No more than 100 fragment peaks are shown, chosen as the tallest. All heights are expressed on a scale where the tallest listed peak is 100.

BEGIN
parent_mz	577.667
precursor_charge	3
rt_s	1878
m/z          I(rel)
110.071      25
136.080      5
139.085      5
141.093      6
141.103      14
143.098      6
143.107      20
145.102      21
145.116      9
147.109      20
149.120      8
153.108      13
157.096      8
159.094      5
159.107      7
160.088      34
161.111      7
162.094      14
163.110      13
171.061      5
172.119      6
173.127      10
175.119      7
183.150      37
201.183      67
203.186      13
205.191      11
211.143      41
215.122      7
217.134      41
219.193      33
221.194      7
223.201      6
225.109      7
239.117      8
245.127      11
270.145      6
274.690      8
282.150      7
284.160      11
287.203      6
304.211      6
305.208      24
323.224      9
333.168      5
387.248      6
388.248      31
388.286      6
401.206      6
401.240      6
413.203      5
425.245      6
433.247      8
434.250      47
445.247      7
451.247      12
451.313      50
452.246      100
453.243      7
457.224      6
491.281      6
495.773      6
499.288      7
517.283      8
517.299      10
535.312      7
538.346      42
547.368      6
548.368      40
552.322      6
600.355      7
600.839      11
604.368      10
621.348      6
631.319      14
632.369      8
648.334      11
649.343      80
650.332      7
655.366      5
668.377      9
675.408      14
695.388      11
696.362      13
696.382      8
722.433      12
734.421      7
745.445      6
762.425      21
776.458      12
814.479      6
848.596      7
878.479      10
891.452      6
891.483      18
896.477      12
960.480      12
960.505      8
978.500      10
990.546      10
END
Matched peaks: 451.313 = y1 +K[iTRAQ8plex]; 548.368 = y2 +P; 274.690 = y2^2+; 722.433 = y4 +SS; 452.246 = b1 +[iTRAQ8plex]-M[Oxidation]; 696.362 = b3 +PF; 896.477 = b5 +LS; 632.369 = b3-CH4SO; 878.479 = b5-H2O; 668.377 = a3; 305.208 = whole tag
Call: [iTRAQ8plex]-M[Oxidation]PFLSISSPK[iTRAQ8plex] [0.99]
Bond coverage: 6 of 9 | Protein: AHNAK nucleoprotein (Ahnak, E9Q616) | Neutral mass: 1729.979 Da

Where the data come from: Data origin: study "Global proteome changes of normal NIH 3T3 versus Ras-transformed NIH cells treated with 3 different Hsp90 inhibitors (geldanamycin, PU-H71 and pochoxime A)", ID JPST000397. Organism: Mus musculus. Experimental condition: material: cultured fibroblast cells; time: 24 h treatment; medium: DMEM with 10% fetal bovine serum; mixed in run: normal NIH-3T3 and Ras-transformed NIH-3T3 cells treated with vehicle (DMSO), geldanamycin, PU-H71 or pochoxime A. Digestion: trypsin. Instrument: TripleTOF 5600.